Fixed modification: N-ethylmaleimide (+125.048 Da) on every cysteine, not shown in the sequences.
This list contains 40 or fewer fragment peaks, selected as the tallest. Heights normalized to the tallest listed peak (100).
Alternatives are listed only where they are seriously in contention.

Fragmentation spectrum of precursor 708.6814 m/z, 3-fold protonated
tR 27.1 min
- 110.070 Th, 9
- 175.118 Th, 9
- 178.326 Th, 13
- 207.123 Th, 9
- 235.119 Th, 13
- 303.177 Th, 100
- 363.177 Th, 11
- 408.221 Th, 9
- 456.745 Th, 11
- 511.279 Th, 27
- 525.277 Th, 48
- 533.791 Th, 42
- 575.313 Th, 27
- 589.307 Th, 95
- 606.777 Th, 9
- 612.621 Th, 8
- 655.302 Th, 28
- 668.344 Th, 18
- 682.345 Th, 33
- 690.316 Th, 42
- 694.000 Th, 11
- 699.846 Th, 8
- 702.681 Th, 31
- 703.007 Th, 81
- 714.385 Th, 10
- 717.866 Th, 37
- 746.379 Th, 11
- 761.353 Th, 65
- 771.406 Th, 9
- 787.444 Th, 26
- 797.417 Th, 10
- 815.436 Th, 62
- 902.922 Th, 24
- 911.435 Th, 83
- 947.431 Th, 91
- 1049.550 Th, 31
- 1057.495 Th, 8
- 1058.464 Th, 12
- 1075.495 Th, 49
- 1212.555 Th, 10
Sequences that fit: {"GRIVSSNTPHQWAGTNDQR": 0.99}
Molecular formula: C88H138N32O30
Calculated monoisotopic mass: 2123.0257 Da
Explained intensity: 86%
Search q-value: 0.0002
Neutral mass: 2123.022 Da
Interpreted peaks: y2 303.177 | b11^2 589.307 | y8 947.431 | b17^2 911.435 | p-17^3 703.007 | y7 761.353 | b8 815.436 | y9 1075.495 | b10^2 525.277 | y6 690.316 | b13^2 717.866 | b12^2 682.345 | b10 1049.550 | p-18^3 702.681 | y11^2 655.302 | a8 787.444 | b17-17^2 902.922 | int(PH) 235.119 | y9-17 1058.464 | int(PHQ) 363.177 | b9^2 456.745 | b14^2 746.379 | b7 714.385 | y10 1212.555 | b8-18 797.417 | y10^2 606.777 | H immonium 110.070 | b8^2 408.221 | y1 175.118 | int(PH-28) 207.123

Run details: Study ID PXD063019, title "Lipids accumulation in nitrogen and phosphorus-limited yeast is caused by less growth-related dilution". The study's record names Yarrowia lipolytica and Rhodotorula toruloides. Recorded for this sample: strain: IFO0880; material: cells; method: label-free data-dependent acquisition, Orbitrap Fusion Lumos. Proteins were cut into peptides with trypsin. Which fragmentation method? HCD.